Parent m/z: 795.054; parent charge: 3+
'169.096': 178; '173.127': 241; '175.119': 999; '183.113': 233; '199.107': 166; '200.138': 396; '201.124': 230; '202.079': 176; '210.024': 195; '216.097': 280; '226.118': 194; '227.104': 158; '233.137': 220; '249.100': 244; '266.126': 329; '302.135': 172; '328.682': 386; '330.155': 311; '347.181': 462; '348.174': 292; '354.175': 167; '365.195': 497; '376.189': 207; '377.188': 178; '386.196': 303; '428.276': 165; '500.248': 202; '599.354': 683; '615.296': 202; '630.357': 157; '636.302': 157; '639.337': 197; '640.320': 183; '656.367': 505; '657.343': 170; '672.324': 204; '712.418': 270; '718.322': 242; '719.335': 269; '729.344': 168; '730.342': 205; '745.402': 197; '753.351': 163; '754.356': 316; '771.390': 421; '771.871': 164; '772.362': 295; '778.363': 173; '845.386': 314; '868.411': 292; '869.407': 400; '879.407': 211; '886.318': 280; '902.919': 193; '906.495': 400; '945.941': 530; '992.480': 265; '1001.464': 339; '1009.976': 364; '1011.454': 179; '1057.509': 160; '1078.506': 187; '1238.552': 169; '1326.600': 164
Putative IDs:
1. NLHQSNFSLSGAQIDDNNPRR, highly likely, 90%
PTMs: none
Elemental formula: C98H155N35O35
Calculated mass: 2382.1425 Da
Bond coverage: 9 of 20
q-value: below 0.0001
Protein: Dihydropyrimidinase-related protein 1 (Crmp1, P97427)
Location: 533-553
Protein's organism: Mus musculus
Ion assignments:
  175.119 y(1)
  200.138 a(2)
  216.097 internal SGA
  328.682 y(5)++
  347.181 b(3)-H2O
  365.195 b(3)
  377.188 y(6)-H2O++
  386.196 y(6)++
  428.276 y(3)
  500.248 y(8)++
  639.337 y(5)-NH3
  656.367 y(5)
  754.356 y(6)-NH3
  771.390 y(6)
  771.871 y(14)++
  868.411 y(7)-H2O
  945.941 y(17)++
  1001.464 y(18)-NH3++
  1009.976 y(18)++
  1078.506 y(19)++

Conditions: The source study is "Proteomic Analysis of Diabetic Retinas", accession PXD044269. Sample species: Mus musculus. The sample: strain: C57BL/6J; material: retina; extract: global proteome (no glycan enrichment). For digestion, trypsin was used. Peptides were fragmented with HCD and the spectra were recorded on LTQ Orbitrap Velos.